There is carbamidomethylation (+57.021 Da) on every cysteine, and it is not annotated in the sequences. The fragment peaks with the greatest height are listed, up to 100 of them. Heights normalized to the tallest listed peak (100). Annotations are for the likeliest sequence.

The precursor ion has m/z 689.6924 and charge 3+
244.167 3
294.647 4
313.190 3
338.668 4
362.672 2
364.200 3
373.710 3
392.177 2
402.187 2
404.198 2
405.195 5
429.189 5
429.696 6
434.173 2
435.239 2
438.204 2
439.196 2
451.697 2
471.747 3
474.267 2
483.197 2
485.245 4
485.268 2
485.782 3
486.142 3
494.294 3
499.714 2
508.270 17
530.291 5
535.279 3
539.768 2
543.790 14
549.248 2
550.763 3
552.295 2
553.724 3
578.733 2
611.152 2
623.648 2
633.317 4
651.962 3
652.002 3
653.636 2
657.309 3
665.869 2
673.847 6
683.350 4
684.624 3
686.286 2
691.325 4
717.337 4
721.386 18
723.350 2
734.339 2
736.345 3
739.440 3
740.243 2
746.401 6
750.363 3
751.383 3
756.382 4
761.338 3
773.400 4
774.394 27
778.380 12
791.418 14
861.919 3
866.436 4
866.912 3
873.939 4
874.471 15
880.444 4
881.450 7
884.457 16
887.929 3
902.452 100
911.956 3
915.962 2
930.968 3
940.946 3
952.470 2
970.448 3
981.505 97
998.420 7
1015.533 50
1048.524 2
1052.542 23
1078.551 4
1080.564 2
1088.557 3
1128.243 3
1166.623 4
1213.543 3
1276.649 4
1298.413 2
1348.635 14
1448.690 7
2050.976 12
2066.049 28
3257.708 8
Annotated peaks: 294.647: b5^2; 313.190: int. QLA; 439.196: int. VHDS; 508.270: b9^2; 535.279: b10-NH3^2; 543.790: b10^2; 657.309: b6-H2O; 673.847: b12^2; 721.386: y6; 756.382: b7-H2O; 774.394: b7; 778.380: int. PYFEQL; 866.436: y15^2; 866.912: b15-H2O^2; 884.457: y7; 902.452: b8; 915.962: y16^2; 952.470: b17-NH3^2; 981.505: y8; 1015.533: b9; 1052.542: y9; 1276.649: y11-NH3
First choice: HVVHDSVQLAPYFEQLGK - 0.99
Modifications: none
Molecular formula: C95H143N25O27
Calculated monoisotopic mass: 2066.0585 Da
Share of listed intensity explained: 57%
Backbone bonds with an ion: 9 of 17
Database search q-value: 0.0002

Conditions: Sample from Adineta vaga. Sample conditions: material: whole animal soluble protein extract. Peptides were produced with trypsin as the protease. Which instrument? timsTOF Pro.